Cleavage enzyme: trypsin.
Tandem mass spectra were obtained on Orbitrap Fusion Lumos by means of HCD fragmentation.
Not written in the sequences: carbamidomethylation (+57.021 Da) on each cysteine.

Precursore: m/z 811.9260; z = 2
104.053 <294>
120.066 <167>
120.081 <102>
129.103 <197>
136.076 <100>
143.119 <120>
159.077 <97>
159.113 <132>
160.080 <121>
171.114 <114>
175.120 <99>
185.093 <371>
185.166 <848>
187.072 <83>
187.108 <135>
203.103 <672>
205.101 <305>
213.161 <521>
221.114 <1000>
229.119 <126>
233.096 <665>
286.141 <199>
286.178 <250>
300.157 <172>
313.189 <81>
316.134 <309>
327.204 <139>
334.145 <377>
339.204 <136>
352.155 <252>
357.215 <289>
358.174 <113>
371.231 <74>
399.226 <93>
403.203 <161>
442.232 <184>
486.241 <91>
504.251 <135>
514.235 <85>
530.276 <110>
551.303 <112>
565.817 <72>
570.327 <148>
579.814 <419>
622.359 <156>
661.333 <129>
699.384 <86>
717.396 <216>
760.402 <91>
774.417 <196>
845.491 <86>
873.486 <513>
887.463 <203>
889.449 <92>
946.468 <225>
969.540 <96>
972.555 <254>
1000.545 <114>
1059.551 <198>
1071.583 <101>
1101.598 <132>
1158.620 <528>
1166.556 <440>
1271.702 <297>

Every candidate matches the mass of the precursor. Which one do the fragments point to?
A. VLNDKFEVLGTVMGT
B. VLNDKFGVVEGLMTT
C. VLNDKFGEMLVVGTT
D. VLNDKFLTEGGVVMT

Choice B (VLNDKFGVVEGLMTT). How many b and y ions does each candidate match? 6 for A, 16 for B, 8 for C and 6 for D.

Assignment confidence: near certain, 99%
Interpreted peaks: y2 = 221.114, a2 = 185.166, y2-H2O = 203.103, int(MT) = 233.096, b11 = 1158.620, b2 = 213.161, b8 = 873.486, b11++ = 579.814, y3-H2O = 334.145, int(MT-CO) = 205.101, b12 = 1271.702, imm M = 104.053, b9 = 972.555, y3 = 352.155, b6 = 717.396, int(VEG) = 286.141, b7 = 774.417, b4 = 442.232, int(EGL) = 300.157, y1 = 120.066, int(GLMT) = 403.203, b5 = 570.327, b3 = 327.204, y5-H2O = 504.251, b10 = 1101.598, int(VE) = 229.119, int(GL-CO) = 143.119, int(GL) = 171.114, int(NDK) = 358.174, b10++ = 551.303, imm F = 120.081, int(EG-CO) = 159.077, int(VEGL) = 399.226, b6-H2O = 699.384, a8 = 845.491, int(EG) = 187.072